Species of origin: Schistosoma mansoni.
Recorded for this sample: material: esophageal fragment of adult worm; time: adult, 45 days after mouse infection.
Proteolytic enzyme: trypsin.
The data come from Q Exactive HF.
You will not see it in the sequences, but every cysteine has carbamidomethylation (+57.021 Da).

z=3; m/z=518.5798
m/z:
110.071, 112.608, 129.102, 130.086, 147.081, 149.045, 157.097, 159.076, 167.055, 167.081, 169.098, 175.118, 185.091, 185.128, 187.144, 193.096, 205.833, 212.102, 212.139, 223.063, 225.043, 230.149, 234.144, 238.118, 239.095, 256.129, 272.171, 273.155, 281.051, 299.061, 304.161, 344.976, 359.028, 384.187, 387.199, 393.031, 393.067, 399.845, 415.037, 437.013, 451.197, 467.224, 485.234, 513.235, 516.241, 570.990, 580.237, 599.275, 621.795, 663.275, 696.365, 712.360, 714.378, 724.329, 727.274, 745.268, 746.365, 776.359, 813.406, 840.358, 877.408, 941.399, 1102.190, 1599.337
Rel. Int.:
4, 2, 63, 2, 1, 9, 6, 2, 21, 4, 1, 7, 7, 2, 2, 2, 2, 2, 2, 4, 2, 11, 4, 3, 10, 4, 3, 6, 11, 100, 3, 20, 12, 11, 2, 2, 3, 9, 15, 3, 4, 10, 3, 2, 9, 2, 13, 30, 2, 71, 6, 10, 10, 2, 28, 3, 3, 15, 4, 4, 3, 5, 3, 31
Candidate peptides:
  TKPSAQTIM(ox)EM(ox)ER | 0.90
Modifications: oxidation on M9 and oxidation on M11 | Mass error: -3.2 ppm | Intensity explained: 30% | Bond coverage: 8 of 12 | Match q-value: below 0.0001 | Source protein: Putative titin (G4V6G9) | Residues whose order the peaks leave open: T1-K2, P3-Q6
Ion assignments: y1 (175.118) | b2-H2O (212.139) | b2 (230.149) | y2 (304.161) | y3-CH4SO (387.199) | y3 (451.197) | y4-CH4SO (516.241) | y4 (580.237) | y5-CH4SO (663.275) | b7-H2O (696.365) | b7 (714.378) | y5 (727.274) | y6-CH4SO (776.359) | y6 (840.358) | y7-CH4SO (877.408) | y7 (941.399)